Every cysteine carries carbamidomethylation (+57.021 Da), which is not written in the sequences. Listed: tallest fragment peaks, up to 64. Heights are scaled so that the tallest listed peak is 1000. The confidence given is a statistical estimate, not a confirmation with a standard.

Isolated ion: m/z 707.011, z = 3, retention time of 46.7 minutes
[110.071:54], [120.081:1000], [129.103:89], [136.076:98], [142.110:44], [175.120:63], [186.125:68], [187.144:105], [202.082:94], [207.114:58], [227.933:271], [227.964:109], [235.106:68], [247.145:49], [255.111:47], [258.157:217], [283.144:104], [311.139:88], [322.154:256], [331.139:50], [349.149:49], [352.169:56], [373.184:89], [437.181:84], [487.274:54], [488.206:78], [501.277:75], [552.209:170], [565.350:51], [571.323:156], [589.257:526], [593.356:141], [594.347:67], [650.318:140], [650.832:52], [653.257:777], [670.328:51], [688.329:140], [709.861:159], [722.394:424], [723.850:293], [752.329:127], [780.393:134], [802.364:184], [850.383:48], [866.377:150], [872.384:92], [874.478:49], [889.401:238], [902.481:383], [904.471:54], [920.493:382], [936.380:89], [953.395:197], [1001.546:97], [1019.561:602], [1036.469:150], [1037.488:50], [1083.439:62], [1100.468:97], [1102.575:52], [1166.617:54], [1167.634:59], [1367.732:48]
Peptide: KGFFIEPTVFSNVTDDM[Oxidation]R
Posterior probability: 0.99
Alternatives: none
Formula: C95H143N23O30S | Theoretical neutral mass: 2118.0092 Da | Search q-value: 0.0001 | Order not fixed by the main ion series: K1-G2, F3-I5, P7-T8
Annotation:
[110.071:54] none, [120.081:1000] imm(F), [129.103:89] none, [136.076:98] none, [142.110:44] none, [175.120:63] y1, [186.125:68] b2, [187.144:105] none, [202.082:94] internal SN, [207.114:58] none, [227.933:271] none, [227.964:109] none, [235.106:68] none, [247.145:49] internal VF, [255.111:47] none, [258.157:217] y2-CH4SO, [283.144:104] none, [311.139:88] none, [322.154:256] y2, [331.139:50] none, [349.149:49] none, [352.169:56] internal GFF, [373.184:89] y3-CH4SO, [437.181:84] y3, [487.274:54] none, [488.206:78] none, [501.277:75] b9-H2O++, [552.209:170] y4, [565.350:51] a5, [571.323:156] none, [589.257:526] y5-CH4SO, [593.356:141] b5, [594.347:67] none, [650.318:140] none, [650.832:52] none, [653.257:777] y5, [670.328:51] none, [688.329:140] y6-CH4SO, [709.861:159] none, [722.394:424] b6, [723.850:293] none, [752.329:127] y6, [780.393:134] none, [802.364:184] none, [850.383:48] none, [866.377:150] y7, [872.384:92] none, [874.478:49] none, [889.401:238] y8-CH4SO, [902.481:383] b8-H2O, [904.471:54] none, [920.493:382] b8, [936.380:89] y8-NH3, [953.395:197] y8, [1001.546:97] b9-H2O, [1019.561:602] b9, [1036.469:150] y9-CH4SO, [1037.488:50] none, [1083.439:62] y9-NH3, [1100.468:97] y9, [1102.575:52] none, [1166.617:54] b10, [1167.634:59] none, [1367.732:48] none

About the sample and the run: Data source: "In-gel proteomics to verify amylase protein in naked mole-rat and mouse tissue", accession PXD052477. The study covers Mus musculus and Heterocephalus glaber. Conditions of this sample: extract: in-gel tryptic digest. Digestion enzyme: trypsin. MS instrument: Orbitrap Exploris 480 | fragmentation: HCD.